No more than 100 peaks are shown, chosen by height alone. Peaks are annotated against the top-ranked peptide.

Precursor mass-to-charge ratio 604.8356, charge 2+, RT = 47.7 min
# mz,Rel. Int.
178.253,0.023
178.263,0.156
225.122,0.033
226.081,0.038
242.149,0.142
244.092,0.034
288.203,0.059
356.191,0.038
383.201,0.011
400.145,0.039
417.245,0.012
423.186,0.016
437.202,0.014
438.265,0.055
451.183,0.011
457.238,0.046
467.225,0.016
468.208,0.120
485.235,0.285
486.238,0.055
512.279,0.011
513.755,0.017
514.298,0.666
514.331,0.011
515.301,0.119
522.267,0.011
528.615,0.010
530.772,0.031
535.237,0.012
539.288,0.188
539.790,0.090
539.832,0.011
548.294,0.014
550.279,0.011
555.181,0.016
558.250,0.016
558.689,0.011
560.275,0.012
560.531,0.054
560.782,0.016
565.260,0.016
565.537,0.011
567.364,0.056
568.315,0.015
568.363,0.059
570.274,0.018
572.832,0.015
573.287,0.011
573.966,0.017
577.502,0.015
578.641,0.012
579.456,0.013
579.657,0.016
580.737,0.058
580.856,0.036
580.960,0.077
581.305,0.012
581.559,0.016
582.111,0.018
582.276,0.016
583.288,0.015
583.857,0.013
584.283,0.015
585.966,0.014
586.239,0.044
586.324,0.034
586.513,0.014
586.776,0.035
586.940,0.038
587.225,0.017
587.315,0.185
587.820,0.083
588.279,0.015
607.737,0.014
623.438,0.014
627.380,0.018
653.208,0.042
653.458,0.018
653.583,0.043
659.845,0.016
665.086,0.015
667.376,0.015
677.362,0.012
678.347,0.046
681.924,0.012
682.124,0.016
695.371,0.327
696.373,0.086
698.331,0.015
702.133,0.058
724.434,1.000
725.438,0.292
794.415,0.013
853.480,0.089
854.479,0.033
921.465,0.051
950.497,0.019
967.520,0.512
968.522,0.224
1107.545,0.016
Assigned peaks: 288.203 -> y(2) +RL | 417.245 -> y(3) +E | 514.298 -> y(4) +P | 627.380 -> y(5) +L | 724.434 -> y(6) +P | 853.480 -> y(7) +E | 967.520 -> y(8) +N | 548.294 -> y(9)++ +Q | 242.149 -> b(2) +LQ | 356.191 -> b(3) +N | 485.235 -> b(4) +E | 695.371 -> b(6) +PL | 921.465 -> b(8) +PE | 539.288 -> b(9)++ +R | 950.497 -> y(8)-NH3 | 225.122 -> b(2)-NH3 | 467.225 -> b(4)-H2O | 468.208 -> b(4)-NH3 | 565.260 -> b(5)-NH3 | 677.362 -> b(6)-H2O | 678.347 -> b(6)-NH3 | 530.772 -> b(9)-NH3++ | 457.238 -> a(4) | 667.376 -> a(6) | 226.081 -> internal NE-H2O | 244.092 -> internal NE | 383.201 -> internal PER | 486.238 -> b(4) 13C | 515.301 -> y(4) 13C | 539.790 -> b(9)++ 13C | 696.373 -> b(6) 13C | 725.438 -> y(6) 13C | 854.479 -> y(7) 13C | 968.522 -> y(8) 13C
Suggested sequence: LQNEPLPERL (0.99)
Modified residues: none | Precursor mass error: +0.5 ppm | Intensity explained: 72% | Source protein: Double-stranded RNA-binding protein Staufen homolog 1 (STAU1, O95793) | Observed mass: 1207.657 Da | Order taken from the database: none

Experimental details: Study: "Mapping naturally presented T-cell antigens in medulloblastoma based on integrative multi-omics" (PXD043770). Species sampled: Homo sapiens. Experimental condition: material: brain tumor tissue; clinical group: medulloblastoma; extract: HLA class I immunoprecipitation (W6/32). No protease step here; the peptides were measured undigested. Mass spectrometer Orbitrap Fusion Lumos, fragmentation CID.